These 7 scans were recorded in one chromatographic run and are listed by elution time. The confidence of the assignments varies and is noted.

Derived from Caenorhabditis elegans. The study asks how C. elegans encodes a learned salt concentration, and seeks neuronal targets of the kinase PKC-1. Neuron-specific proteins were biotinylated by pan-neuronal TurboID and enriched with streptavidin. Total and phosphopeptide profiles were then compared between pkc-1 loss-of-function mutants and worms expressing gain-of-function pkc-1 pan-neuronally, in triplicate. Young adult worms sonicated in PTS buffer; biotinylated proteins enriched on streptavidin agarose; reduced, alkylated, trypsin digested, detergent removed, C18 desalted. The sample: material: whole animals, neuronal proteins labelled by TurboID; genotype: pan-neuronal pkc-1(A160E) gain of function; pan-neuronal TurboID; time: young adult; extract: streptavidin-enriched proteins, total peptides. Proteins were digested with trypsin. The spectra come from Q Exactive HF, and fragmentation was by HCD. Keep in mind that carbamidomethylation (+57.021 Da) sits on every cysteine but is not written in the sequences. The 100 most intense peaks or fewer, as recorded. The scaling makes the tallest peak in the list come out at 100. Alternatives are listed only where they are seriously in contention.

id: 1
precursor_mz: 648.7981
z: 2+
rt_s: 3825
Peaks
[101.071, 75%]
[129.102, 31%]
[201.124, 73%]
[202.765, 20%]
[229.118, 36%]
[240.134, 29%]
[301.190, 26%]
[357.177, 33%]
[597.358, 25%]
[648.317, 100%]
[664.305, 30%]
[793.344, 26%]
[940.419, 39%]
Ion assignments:
* 664.31 = y6
* 793.34 = y7 +E
* 940.42 = y8 +F
* 229.12 = b2 +VE
* 357.18 = b3 +Q
* 129.10 = y1-H2O
* 201.12 = a2
* 101.07 = imm. Q
Best candidate: VEQFESACAQK [0.90]
Theoretical neutral mass: 1295.5816 Da

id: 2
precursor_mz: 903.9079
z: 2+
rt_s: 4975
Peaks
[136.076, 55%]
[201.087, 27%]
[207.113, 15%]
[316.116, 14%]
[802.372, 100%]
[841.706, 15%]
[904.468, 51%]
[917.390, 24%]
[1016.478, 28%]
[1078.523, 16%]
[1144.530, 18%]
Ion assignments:
* 802.37 = y7
* 917.39 = y8 +D
* 1016.48 = y9 +V
* 1144.53 = y10 +Q
* 207.11 = a2
* 201.09 = int. EA
* 316.12 = int. EDA
* 136.08 = imm. Y
Best candidate: AYEDALQVDPSNEEAR [0.90]
Theoretical neutral mass: 1805.8068 Da

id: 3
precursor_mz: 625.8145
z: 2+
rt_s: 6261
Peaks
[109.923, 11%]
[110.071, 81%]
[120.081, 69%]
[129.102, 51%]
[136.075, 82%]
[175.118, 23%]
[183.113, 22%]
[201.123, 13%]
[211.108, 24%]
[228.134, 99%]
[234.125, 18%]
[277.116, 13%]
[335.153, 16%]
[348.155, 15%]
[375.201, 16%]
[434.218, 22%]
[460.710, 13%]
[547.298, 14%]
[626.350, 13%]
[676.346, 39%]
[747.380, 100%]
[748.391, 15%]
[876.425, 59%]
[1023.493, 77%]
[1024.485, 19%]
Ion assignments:
* 175.12 = y1 +R
* 335.15 = y2 +C
* 434.22 = y3 +V
* 547.30 = y4 +L
* 676.35 = y5 +E
* 747.38 = y6 +A
* 876.43 = y7 +E
* 1023.49 = y8 +F
* 228.13 = b2 +LN
* 375.20 = b3 +F
* 211.11 = b2-NH3
* 277.12 = int. FE
* 348.16 = int. FEA
* 120.08 = imm. F
Best candidate: LNFEAELVCR [0.99]
Theoretical neutral mass: 1249.6125 Da

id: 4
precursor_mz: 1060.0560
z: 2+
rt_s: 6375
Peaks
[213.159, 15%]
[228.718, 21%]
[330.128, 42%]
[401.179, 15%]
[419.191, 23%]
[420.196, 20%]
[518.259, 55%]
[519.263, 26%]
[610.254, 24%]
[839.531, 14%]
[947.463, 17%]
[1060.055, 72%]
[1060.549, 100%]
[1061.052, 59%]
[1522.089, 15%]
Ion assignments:
* 610.25 = y5
* 839.53 = b8
* 1060.06 = precursor++
* 1060.55 = precursor++ 13C
* 1061.05 = precursor++ 13C2
Best candidate: KLGQLVSLSEQNLVDCSTK [0.60] / another sequence or form [0.40]

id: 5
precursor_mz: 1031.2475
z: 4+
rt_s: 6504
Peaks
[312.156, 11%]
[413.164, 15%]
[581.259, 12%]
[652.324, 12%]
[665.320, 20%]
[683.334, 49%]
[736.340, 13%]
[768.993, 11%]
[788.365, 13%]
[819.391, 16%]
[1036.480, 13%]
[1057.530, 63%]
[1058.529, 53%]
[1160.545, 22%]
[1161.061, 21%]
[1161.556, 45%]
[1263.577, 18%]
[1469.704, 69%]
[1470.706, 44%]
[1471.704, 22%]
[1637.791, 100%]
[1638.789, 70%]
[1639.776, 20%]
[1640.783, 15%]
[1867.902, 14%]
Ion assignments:
* 1057.53 = y9
* 1469.70 = y13
* 1637.79 = y15 +PA
* 819.39 = y15++
* 1160.55 = y22++
* 1036.48 = b8
* 788.37 = b13++
* 312.16 = int. PVD
* 413.16 = int. PEAD
* 581.26 = int. PAPEAD
* 1058.53 = y9 13C
* 1470.71 = y13 13C
* 1471.70 = y13 13C2
* 1638.79 = y15 13C
Best candidate: ICTEFEKQPELAEVQPVDAATQPAPEADPASIEHFEK [0.60] / another sequence or form [0.40]

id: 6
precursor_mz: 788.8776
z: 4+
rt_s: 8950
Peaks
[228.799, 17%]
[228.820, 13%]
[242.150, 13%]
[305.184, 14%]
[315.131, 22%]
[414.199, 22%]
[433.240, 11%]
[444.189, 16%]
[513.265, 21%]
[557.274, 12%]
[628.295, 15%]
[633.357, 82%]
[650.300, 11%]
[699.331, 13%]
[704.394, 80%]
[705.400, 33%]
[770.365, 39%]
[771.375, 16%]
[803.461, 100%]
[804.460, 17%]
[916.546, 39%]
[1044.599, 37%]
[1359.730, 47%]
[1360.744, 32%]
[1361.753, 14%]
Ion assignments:
* 305.18 = y3 +GTK
* 433.24 = y4 +Q
* 633.36 = y6 +SL
* 704.39 = y7 +A
* 803.46 = y8 +V
* 916.55 = y9 +I
* 1044.60 = y11 +GA
* 1359.73 = y14 +PSM
* 315.13 = b4
* 414.20 = b5 +V
* 513.27 = b6 +V
* 628.30 = b7 +D
* 699.33 = b8 +A
* 770.37 = b9 +A
* 242.15 = int. LQ
* 444.19 = int. QPSM
* 557.27 = int. PSMGAI
* 705.40 = y7 13C
* 804.46 = y8 13C
* 1360.74 = y14 13C
* 1361.75 = y14 13C2
Best candidate: AGADVVDAAVDSMSGMTSQPSMGAIVASLQGTK [0.90]
Theoretical neutral mass: 3151.4836 Da

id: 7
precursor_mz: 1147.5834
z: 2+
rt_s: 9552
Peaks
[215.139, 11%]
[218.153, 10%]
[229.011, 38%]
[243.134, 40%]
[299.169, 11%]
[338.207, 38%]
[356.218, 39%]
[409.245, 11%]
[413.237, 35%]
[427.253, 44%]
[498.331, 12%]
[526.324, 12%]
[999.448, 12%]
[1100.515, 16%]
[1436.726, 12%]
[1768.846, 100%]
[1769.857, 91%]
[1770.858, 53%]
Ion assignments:
* 218.15 = y2 +KA
* 999.45 = y9
* 1100.52 = y10 +T
* 1768.85 = y16
* 243.13 = b2 +EL
* 356.22 = b3 +L
* 427.25 = b4 +A
* 526.32 = b5 +V
* 338.21 = b3-H2O
* 409.25 = b4-H2O
* 215.14 = a2
* 498.33 = a5
* 1769.86 = y16 13C
* 1770.86 = y16 13C2
Best candidate: ELLAVPETDLLTGAYMDMLKA [0.90]
Theoretical neutral mass: 2293.1586 Da